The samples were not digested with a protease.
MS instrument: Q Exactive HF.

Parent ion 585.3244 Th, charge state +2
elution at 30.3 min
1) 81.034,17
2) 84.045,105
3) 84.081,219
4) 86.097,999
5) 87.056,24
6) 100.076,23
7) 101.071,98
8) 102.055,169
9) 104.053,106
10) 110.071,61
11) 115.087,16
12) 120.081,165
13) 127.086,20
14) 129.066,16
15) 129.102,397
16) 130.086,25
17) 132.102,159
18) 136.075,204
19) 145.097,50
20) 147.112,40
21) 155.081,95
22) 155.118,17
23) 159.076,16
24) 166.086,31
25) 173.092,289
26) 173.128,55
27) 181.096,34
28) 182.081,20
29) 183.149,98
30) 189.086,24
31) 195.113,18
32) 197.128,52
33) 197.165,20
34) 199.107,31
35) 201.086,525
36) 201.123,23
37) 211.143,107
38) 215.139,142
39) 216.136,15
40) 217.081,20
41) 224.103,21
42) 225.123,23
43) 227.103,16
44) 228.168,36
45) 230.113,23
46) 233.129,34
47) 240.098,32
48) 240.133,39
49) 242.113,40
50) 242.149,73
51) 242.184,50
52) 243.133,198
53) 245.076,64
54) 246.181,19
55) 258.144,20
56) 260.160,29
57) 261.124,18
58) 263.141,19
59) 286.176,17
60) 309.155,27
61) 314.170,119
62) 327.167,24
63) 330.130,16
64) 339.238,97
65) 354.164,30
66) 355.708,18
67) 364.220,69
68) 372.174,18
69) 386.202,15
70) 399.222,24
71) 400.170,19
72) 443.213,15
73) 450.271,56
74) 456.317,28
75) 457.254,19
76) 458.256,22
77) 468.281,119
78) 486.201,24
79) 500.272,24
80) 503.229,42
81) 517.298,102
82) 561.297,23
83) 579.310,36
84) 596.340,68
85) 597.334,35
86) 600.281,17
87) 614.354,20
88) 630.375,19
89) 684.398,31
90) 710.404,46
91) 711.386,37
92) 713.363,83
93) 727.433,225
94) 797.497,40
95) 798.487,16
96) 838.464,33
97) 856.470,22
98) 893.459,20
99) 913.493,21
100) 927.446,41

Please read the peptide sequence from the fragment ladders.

The precursor, m/z 585.3244 with charge state 2+, has neutral mass 1168.634 Da.

y ions in order from the C-terminus, measured from water plus a proton (19.018):
y1 132.102: +113.084 = L/I
y2 260.160: +128.058 = Q
y4 517.298: +257.138 = a gap that fits E + K, or R + T (order open)
y5 630.375: +113.077 = L/I
y6 727.433: +97.058 = P
y7 856.470: +129.037 = E
MH+ - last y ion: 313.17 = a gap, left open

b series, read from the N-terminus, beginning at a proton (1.007):
b2 201.086: +200.079 = a gap that fits A + E, or C + P (order open)
b3 314.170: +113.084 = L/I
b4 443.213: +129.043 = E

Putting the steps together: [200.079 Da]LEPL[257.138 Da]QL. This is not a full sequence. Each L may be isoleucine.

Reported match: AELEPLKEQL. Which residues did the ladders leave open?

200.079 = AE (calculated 200.080)
257.138 = KE (calculated 257.138)
Calculated mass 1168.634 Da; observed 1168.634 Da.

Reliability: high, 99%
Explained peaks:
| m/z | ion |
|---|---|
| 84.045 | imm(E-H2O) |
| 84.081 | imm(K-NH3) |
| 86.097 | imm(L/I) |
| 101.071 | imm(Q) |
| 102.055 | imm(E) |
| 132.102 | y1 |
| 173.092 | a2 |
| 183.149 | int. PL-CO |
| 199.107 | int. EP-CO |
| 201.086 | b2 |
| 211.143 | int. PL |
| 227.103 | int. EP |
| 240.133 | int. KE-H2O |
| 242.149 | y2-H2O |
| 242.184 | int. LK |
| 243.133 | y2-NH3 |
| 258.144 | int. KE |
| 260.160 | y2 |
| 286.176 | a3 |
| 314.170 | b3 |
| 339.238 | int. PLK |
| 355.708 | y6-NH3(2+) |
| 364.220 | y6(2+) |
| 372.174 | y3-NH3 |
| 386.202 | int. KEQ |
| 443.213 | b4 |
| 468.281 | int. EPLK |
| 500.272 | y4-NH3 |
| 517.298 | y4 |
| 596.340 | int. PLKEQ |
| 630.375 | y5 |
| 710.404 | y6-NH3 |
| 727.433 | y6 |
| 838.464 | y7-H2O |
| 856.470 | y7 |
| 893.459 | b8-NH3 |